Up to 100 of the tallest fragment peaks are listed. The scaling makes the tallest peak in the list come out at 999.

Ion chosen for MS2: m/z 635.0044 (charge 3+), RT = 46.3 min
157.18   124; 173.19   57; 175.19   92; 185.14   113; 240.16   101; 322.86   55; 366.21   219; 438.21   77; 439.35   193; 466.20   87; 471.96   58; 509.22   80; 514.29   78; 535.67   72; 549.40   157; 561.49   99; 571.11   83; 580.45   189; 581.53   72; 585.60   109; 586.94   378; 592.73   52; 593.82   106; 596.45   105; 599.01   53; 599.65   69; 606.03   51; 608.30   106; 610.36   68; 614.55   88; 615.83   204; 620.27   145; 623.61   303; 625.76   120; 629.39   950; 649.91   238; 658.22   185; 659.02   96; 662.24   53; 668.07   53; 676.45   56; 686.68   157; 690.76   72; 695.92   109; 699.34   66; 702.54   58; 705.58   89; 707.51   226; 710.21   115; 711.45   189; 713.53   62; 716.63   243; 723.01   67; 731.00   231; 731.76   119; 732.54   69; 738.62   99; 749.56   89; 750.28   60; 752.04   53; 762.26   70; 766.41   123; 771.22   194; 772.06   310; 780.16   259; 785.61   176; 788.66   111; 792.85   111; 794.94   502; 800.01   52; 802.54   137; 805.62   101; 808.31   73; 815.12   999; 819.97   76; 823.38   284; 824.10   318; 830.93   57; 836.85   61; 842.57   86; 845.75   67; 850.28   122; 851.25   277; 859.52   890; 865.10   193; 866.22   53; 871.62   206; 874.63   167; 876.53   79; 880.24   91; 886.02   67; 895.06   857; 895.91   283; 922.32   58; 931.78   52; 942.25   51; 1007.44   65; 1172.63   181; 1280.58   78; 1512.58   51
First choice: GSLSQDEVRAESIRSLR, probability 0.99
Mods: none
Theoretical neutral mass: 1901.9919 Da
Mass error: -0.3 ppm
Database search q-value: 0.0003
Protein: Synapsin-1 (SYN1, A0A6J0TY68)
Organism: Pogona vitticeps
Observed mass: 1901.991 Da
What each peak is:
  175.19 y1
  322.86 y5^2+
  366.21 y6^2+
  466.20 y8^2+
  593.82 y10^2+
  658.22 y11^2+
  439.35 y11^3+
  780.16 y13^2+
  823.38 y14^2+
  549.40 y14^3+
  880.24 y15^2+
  1172.63 b11
  586.94 b11^2+
  686.68 b13^2+
  808.31 b15^2+
  865.10 b16^2+
  157.18 y1-18
  713.53 y6-18
  842.57 y7-18
  240.16 b3-18
  699.34 b7-18
  629.39 precursor-18^3+

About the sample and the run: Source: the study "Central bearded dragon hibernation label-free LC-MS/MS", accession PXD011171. Source organism: Pogona vitticeps. Proteolysis was carried out with trypsin. Mass spectrometer: Orbitrap Fusion Lumos. Expect fragment mass errors of up to 0.5 m/z.